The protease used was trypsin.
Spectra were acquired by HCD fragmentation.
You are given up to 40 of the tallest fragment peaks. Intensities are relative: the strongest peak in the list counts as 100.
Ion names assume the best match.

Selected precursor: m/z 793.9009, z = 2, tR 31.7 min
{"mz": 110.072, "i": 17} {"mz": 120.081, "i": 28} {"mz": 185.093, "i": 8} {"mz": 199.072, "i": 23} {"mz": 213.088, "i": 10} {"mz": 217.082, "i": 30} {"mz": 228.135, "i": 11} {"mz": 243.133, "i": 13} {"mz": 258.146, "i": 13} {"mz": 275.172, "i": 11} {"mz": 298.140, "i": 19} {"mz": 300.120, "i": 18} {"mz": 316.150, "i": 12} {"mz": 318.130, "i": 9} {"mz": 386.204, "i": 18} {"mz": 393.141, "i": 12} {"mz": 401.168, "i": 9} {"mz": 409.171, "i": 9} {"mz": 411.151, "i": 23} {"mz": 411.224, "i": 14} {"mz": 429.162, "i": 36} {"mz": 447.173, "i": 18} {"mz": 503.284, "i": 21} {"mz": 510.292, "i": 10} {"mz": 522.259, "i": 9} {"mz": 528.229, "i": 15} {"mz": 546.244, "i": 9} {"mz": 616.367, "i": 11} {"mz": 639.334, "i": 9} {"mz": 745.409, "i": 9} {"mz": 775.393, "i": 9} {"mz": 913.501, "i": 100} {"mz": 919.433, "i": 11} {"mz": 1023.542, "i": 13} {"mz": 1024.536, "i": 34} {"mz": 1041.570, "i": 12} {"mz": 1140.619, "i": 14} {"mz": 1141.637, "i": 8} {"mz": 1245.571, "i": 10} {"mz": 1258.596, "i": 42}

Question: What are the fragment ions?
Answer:
y2 +QK: 275.172
y4 +VE: 503.284
y5 +I: 616.367
y6 +E: 745.409
y8 +PA: 913.501
y9 +Q: 1041.570
y10 +V: 1140.619
b3 +ETS: 318.130
b4 +E: 447.173
b5 +V: 546.244
y2-NH3: 258.146
y3-H2O: 386.204
y9-H2O: 1023.542
y9-NH3: 1024.536
b2-H2O: 213.088
b3-H2O: 300.120
b4-H2O: 429.162
b5-H2O: 528.229
internal SE-H2O: 199.072
internal SE: 217.082
internal VQ: 228.135
internal EI: 243.133
internal PAE: 298.140
internal SEV: 316.150
internal PAEI: 411.224
internal PAEIV: 510.292
internal PAEIVE: 639.334

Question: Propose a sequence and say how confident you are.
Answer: ETSEVQPAEIVEQK
Estimated confidence: 99%

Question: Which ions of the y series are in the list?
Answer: y2, y4, y5, y6, y8, y9 and y10.

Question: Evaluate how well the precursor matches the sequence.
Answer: Error in ppm: +2.3 (calculated m/z 793.8990).